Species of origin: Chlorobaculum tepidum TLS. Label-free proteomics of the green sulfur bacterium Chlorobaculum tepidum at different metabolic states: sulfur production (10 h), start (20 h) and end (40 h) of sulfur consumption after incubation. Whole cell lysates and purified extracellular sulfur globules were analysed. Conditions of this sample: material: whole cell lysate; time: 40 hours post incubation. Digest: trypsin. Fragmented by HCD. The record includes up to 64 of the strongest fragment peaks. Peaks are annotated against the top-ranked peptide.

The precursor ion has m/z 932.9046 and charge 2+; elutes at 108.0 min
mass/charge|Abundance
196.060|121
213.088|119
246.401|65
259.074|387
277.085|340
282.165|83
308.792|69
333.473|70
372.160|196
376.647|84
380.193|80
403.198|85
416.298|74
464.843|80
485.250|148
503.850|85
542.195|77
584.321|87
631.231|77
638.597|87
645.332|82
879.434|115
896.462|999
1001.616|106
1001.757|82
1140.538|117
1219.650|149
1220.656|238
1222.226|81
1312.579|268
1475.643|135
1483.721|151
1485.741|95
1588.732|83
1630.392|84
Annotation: y3 +YFR at 485.25 | y4 +V at 584.32 | y7 +PSQ at 896.46 | y9 +ED at 1140.54 | y11 +GD at 1312.58 | y12 +Y at 1475.64 | y13 +L at 1588.73 | b2 +EM(+15.99) at 277.09 | y7-NH3 at 879.43 | b2-CH4SO at 213.09 | b2-H2O at 259.07 | b3-H2O at 372.16
Putative IDs:
1. EM(+15.99)LYGDEDPSQVYFR (0.99)
PTMs: oxidation on M2; Chemical formula: C82H117N19O29S; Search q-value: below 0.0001; Protein match: arsenite-transporting ATPase (CT2070, Q8KAT5); Organism: Chlorobaculum tepidum; Measured neutral mass: 1863.795 Da; Order not fixed by the main ion series: E1-M2, G5-D6, E7-D8, P9-Q11, Y13-R15